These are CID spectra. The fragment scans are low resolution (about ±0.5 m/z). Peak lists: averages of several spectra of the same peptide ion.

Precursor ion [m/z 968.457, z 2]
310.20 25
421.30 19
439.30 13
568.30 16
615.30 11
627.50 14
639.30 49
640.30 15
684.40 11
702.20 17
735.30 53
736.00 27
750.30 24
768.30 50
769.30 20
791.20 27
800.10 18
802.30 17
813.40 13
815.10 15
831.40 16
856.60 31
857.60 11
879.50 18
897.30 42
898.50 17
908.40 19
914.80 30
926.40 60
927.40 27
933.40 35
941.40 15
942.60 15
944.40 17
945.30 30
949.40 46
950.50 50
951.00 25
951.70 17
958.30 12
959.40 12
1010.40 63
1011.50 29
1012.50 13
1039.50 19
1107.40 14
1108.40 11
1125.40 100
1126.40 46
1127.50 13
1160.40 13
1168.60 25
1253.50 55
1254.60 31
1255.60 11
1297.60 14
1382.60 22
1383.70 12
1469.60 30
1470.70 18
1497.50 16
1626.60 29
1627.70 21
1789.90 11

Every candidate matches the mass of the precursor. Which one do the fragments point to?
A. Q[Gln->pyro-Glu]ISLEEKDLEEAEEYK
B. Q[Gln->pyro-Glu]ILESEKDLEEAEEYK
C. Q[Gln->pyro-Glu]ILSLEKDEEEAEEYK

Answer: B (Q[Gln->pyro-Glu]ILESEKDLEEAEEYK).

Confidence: 0.99
Marked peaks:
mz,ion
1125.40,y9
1010.40,y8
926.40,b8
1253.50,y10
735.30,y12++
768.30,y6
639.30,y5
1126.40,y9 iso1
897.30,y7
1254.60,y10 iso1
856.60,y14++
1469.60,y12
1626.60,b14
1011.50,y8 iso1
927.40,b8 iso1
1168.60,b10
310.20,a3 or y2
750.30,y6-H2O
1382.60,y11
1627.70,b14 iso1
769.30,y6 iso1
1039.50,b9
908.40,b8-H2O
1470.70,y12 iso1
1497.50,b13
568.30,y4
640.30,y5 iso1
627.50,y10++
1107.40,y9-H2O
1297.60,b11
439.30,y3 or a4
1383.70,y11 iso1
959.40,prec-H2O++